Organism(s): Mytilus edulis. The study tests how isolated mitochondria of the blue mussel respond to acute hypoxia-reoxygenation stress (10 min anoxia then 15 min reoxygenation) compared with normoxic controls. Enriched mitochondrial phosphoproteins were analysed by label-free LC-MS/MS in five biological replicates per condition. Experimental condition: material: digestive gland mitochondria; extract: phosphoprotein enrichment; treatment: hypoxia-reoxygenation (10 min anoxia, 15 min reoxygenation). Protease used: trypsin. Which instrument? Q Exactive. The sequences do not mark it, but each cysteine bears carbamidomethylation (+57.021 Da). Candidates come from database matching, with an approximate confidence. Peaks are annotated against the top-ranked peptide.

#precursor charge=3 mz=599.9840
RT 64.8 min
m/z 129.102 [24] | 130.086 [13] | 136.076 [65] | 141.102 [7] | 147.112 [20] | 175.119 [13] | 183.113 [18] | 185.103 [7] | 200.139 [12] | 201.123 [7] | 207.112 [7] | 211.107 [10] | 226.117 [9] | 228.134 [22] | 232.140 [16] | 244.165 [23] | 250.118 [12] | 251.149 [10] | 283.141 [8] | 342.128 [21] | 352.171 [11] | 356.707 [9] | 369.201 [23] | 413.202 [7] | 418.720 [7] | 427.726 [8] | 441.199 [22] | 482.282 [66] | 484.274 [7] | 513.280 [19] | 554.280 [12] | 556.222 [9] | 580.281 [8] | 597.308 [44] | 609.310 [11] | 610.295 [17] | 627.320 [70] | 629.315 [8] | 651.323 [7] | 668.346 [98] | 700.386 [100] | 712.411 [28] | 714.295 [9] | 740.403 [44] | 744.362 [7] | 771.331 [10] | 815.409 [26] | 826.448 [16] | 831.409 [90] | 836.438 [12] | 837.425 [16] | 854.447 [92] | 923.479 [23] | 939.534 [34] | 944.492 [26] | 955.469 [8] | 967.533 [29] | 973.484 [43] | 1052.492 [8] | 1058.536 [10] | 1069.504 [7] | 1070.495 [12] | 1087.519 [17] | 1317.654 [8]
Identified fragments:
- y1, 175.119
- y2, 232.140
- y3, 369.201
- y3^2+, 185.103
- y4, 482.282
- y5, 597.308
- y6, 668.346
- y7, 831.409
- y8, 944.492
- y9, 1058.536
- b4, 513.280
- b5, 627.320
- b6, 740.403
- b7, 854.447
- b7^2+, 427.726
- b8, 967.533
- b8^2+, 484.274
- y3-NH3, 352.171
- y5-NH3, 580.281
- y6-NH3, 651.323
- b5-H2O, 609.310
- b5-NH3, 610.295
- b7-H2O, 836.438
- b7-NH3, 837.425
- b7-H2O^2+, 418.720
- a6, 712.411
- a7, 826.448
- a8, 939.534
- int(NL-CO), 200.139
- int(NL), 228.134
- int(IH), 251.149
- Y immonium, 136.076
Candidate: QRVENLNLYADIHGR (confident)
PTMs: none | Elemental formula: C77H124N26O24 | Theoretical neutral mass: 1796.9282 Da | Species: Mytilus edulis | Precursor neutral mass: 1796.930 Da | Order not fixed by the main ion series: Q1-E4